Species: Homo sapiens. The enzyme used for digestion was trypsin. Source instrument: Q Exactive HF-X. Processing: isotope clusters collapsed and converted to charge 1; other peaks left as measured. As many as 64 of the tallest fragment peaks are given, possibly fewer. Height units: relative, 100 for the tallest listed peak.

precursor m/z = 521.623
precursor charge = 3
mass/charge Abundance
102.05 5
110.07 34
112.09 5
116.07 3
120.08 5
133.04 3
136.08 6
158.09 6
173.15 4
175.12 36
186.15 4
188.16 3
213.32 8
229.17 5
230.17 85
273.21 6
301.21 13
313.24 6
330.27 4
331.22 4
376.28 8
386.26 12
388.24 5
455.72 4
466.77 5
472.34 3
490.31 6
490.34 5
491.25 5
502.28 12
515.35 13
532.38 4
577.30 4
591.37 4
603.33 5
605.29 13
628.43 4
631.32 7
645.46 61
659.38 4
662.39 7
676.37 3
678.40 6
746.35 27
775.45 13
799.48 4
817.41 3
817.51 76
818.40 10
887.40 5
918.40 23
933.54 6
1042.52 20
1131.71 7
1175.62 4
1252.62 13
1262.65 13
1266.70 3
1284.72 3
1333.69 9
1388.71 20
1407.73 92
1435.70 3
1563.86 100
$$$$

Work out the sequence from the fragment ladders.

A precursor at m/z 521.623 with charge 3+ means a neutral mass of 1561.847 Da.

The y series is read from the C-terminus and starts from water plus a proton (19.018):
y1 175.12: +156.10 = R
y2 532.38: +357.26 = K(+229.16)
y3 645.46: +113.08 = L/I
y5 817.51: +172.05 = maybe D + G; order not shown
y? 1175.62: +358.11 = an unread stretch
y? 1262.65: +87.03 = S
Whole peptide (MH+) minus the last y ion: 300.20 = A with the terminal +229.16

The b ladder begins at 1.007 (a proton) and is read from the N-terminus:
b1 301.21: +300.20 = A with the terminal +229.16
b2 388.24: +87.03 = S
b3 502.28: +114.04 = N
b4 631.32: +129.04 = E
b5 746.35: +115.03 = D
b7 918.40: +172.05 = maybe D + G; order not shown
Taking water and the last b ion from MH+ leaves 626.44 = an unread stretch

These singly charged ions give only part of the sequence: (tmt)-ASNED[gap 172.05]LK(tmt)R. L is written for L/I.

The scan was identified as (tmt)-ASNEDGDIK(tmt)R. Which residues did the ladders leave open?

GD weighs 172.048, for the gap of 172.05.
The peptide's calculated mass is 1561.847 Da.

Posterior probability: 0.99
What each peak is: cleaved tag 230.17; y5 817.51; y3 645.46; y1 175.12; b5 746.35; b7 918.40; y9 1262.65; b1 301.21; y2-17 515.35; b3 502.28; b4 631.32; y1-17 158.09; a1 273.21; b2 388.24; a4 603.33; y6^2+ 466.77; immonium E 102.05; immonium R-17 112.09; y3-17 628.43; y8 1175.62; y2 532.38